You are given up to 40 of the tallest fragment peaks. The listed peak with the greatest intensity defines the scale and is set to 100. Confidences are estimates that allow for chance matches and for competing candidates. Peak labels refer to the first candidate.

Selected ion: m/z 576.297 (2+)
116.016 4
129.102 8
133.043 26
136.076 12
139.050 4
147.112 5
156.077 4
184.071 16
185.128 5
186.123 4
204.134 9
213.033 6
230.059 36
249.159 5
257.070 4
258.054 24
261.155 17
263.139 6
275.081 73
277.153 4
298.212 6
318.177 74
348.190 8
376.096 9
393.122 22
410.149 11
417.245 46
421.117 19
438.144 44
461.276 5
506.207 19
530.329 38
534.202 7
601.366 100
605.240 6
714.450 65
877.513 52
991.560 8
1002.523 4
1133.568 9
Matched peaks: {"y1": 147.11, "y2": 204.13, "y3": 261.16, "y4": 318.18, "y5": 417.25, "y6": 530.33, "y7": 601.37, "y8": 714.45, "y9": 877.51, "y10": 991.56, "b2": 275.08, "b3": 438.14, "y1-18": 129.10, "y2-18": 186.12, "b2-18": 257.07, "b2-17": 258.05, "b3-17": 421.12, "b4-17": 534.20, "b5-17": 605.24, "a1": 133.04, "a3": 410.15, "int(LA)": 185.13, "int(YL-28)": 249.16, "int(YL)": 277.15, "int(LAL)": 298.21, "int(YLA)": 348.19, "int(YLAL)": 461.28, "imm(Y)": 136.08}
Suggested sequence: C(+57.02)NYLALVGGGK (prob. 99%)
Formula: C50H82N14O15S; Calculated mass: 1150.5805 Da; Share of listed intensity explained: 83%; Backbone bonds with an ion: 10 of 10; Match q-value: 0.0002

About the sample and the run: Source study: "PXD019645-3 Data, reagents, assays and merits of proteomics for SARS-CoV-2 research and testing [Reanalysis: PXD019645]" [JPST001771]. The sample: material: cells. The peptides come from proteins digested with trypsin. Instrument: Orbitrap Fusion Lumos.